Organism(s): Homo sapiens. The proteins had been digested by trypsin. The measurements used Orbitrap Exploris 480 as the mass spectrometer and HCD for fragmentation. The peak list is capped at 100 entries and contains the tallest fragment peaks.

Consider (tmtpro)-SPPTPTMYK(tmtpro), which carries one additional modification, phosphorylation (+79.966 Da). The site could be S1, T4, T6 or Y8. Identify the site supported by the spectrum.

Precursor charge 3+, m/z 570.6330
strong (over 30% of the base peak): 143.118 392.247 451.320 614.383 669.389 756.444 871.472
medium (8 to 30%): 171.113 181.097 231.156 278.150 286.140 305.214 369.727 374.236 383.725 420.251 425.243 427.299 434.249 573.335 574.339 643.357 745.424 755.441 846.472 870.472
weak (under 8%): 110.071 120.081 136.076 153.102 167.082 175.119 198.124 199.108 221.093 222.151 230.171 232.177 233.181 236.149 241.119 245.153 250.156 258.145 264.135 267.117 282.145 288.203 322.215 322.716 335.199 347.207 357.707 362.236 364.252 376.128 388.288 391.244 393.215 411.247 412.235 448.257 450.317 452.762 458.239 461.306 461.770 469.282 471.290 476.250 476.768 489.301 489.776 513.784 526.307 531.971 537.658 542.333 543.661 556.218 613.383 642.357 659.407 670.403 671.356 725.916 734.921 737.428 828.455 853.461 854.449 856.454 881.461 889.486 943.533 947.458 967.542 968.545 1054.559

The location is T4: (tmtpro)-SPPT(ph)PTMYK(tmtpro). It is T4, and not T6, that fits y4 at 846.472 and y5 at 943.533. The signal assigned to b1 at 392.247 and b2 at 489.301 is compatible with T4 and not with S1. What is seen for y2 at 614.383, y3 at 745.424 and y4 at 846.472 fits T4 and does not fit Y8.

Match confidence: high
Fragment annotation: 392.247 [b1], 614.383 [y2], 451.320 [y1], 669.389 [b4-H3PO4], 745.424 [y3], 846.472 [y4], 305.214 [tag ion], 136.076 [imm. Y], 364.252 [a1], 489.301 [b2], 943.533 [y5], 461.306 [a2], 471.290 [b2-H2O], 513.784 [y6-H3PO4++], 376.128 [internal-PPT(ph)], 947.458 [b6-H2O], 828.455 [y4-H2O]